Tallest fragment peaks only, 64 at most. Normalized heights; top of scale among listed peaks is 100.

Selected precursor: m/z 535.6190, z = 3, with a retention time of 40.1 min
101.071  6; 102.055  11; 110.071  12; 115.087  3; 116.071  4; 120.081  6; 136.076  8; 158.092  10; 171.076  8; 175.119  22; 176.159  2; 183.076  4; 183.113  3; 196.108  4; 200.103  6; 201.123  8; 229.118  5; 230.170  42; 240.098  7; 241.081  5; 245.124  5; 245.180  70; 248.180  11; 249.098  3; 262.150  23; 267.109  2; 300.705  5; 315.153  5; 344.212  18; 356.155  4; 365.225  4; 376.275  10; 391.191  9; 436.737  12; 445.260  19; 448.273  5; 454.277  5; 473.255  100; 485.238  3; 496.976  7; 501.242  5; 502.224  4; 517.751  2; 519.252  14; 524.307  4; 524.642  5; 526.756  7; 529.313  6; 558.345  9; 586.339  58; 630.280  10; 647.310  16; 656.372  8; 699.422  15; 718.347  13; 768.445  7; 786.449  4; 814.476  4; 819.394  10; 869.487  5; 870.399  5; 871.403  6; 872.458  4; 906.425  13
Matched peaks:
b2 473.255
b3 586.339
intact tag 230.170
y2 262.150
y1 175.119
a2 445.260
b1 344.212
y5 647.310
b4 699.422
y4 519.252
y8 906.425
y6 718.347
immonium E 102.055
y1-NH3 158.092
y5-NH3 630.280
y7 819.394
a3 558.345
y3 391.191
int LS 201.123
b5-H2O 768.445
immonium Q 101.071
int AQ 200.103
b6-H2O 869.487
y5-H2O++ 315.153
y2-NH3 245.124
y4-H2O 501.242
y4-NH3 502.224
b5 786.449
int LS-H2O 183.113
Suggested sequence: (+229.16)-NEILSTAQQESR
Confidence: 99%
Mods: a TMT 6/10/11-plex tag on the N-terminus
Molecular formula: C63[13C]4H114N19[15N]O25
Monoisotopic mass: 1603.8369 Da
Mass error: -1.0 ppm
Share of listed intensity explained: 65%
Bond coverage: 11 of 11
Protein match: Interferon-induced very large GTPase 1 (Gvin1, Q80SU7)
Location: 1701-1712
Residues the ladder does not order: none

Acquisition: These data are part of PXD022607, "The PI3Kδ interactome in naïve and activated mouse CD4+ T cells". The biological source of the sample is Mus musculus. Experimental condition: material: CD4+ T cell blasts; extract: streptavidin affinity purification; mixed: p110δ-AviTag vs control pull-down, unstimulated vs TCR-stimulated. Digestion: trypsin. Instrument: Q Exactive Plus; fragmentation: HCD.